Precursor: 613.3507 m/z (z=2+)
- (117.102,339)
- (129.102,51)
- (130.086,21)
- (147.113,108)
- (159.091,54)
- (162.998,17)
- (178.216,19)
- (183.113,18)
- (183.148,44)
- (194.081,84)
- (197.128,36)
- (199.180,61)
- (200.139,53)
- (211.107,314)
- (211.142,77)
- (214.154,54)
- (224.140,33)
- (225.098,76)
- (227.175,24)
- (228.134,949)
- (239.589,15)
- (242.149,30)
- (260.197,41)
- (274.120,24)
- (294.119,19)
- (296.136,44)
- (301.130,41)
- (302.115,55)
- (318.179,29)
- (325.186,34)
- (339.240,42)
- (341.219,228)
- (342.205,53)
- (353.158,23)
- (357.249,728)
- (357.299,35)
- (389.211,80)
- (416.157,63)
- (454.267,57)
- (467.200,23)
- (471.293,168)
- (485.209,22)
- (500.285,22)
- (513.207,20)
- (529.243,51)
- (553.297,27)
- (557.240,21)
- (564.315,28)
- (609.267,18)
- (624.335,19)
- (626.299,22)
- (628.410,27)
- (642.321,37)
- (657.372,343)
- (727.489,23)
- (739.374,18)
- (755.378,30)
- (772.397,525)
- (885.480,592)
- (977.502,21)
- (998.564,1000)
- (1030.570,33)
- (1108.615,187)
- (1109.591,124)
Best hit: VQLIDWNPLK 80% or VQLLDWNPLK 20%
Leucine and isoleucine cannot be told apart here.
Neutral mass: 1224.687 Da
Interpreted peaks, assuming the first: [(129.102, "y1-H2O+"), (130.086, "y1-NH3+"), (147.113, "y1+"), (159.091, "immonium W"), (183.148, "int. PL-CO"), (199.180, "int. LI-CO"), (200.139, "a2+"), (211.107, "b2-NH3+"), (211.142, "int. PL"), (214.154, "int. QL-CO"), (227.175, "int. LI"), (228.134, "b2+"), (242.149, "int. QL"), (260.197, "y2+"), (274.120, "int. DW-CO"), (301.130, "int. WN"), (302.115, "int. DW"), (325.186, "int. NPL"), (339.240, "y3-H2O+"), (341.219, "b3+"), (342.205, "int. LID"), (357.249, "y3+"), (416.157, "int. DWN"), (454.267, "y4-NH3+"), (471.293, "y4+"), (513.207, "int. DWNP"), (529.243, "int. IDWN"), (657.372, "y5+"), (755.378, "y6-NH3+"), (772.397, "y6+"), (885.480, "y7+"), (998.564, "y8+"), (1108.615, "y9-H2O+"), (1109.591, "y9-NH3+")]

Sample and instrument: enzyme=trypsin. The measurements were made on Orbitrap Fusion Lumos.